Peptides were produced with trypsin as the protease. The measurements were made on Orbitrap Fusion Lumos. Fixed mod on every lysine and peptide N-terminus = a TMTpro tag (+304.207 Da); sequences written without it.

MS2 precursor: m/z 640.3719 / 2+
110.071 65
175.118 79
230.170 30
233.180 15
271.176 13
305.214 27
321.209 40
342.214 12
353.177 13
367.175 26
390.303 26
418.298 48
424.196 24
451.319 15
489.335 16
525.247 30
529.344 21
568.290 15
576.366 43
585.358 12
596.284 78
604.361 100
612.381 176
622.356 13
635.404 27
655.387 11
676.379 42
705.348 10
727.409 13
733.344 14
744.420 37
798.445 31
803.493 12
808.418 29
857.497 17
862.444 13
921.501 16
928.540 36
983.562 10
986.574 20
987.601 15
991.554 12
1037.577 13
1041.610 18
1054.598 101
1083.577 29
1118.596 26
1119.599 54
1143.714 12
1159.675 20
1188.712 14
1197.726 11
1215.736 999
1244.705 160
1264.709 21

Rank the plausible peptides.
LADM[+15.9949]GIAIR
Probability correct: 0.99
Lower-ranked matches: none close

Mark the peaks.
175.118 = y1, 271.176 = y2-NH3, 305.214 = tag ion, 342.214 = y3-NH3, 390.303 = a1, 418.298 = b1, 489.335 = b2, 529.344 = y5, 576.366 = a3, 604.361 = b3, 612.381 = y6-CH4SO, 676.379 = y6, 727.409 = y7-CH4SO, 744.420 = b5-CH4SO, 798.445 = y8-CH4SO, 808.418 = b5, 857.497 = b6-CH4SO, 862.444 = y8, 921.501 = b6, 928.540 = b7-CH4SO

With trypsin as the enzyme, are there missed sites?
Zero.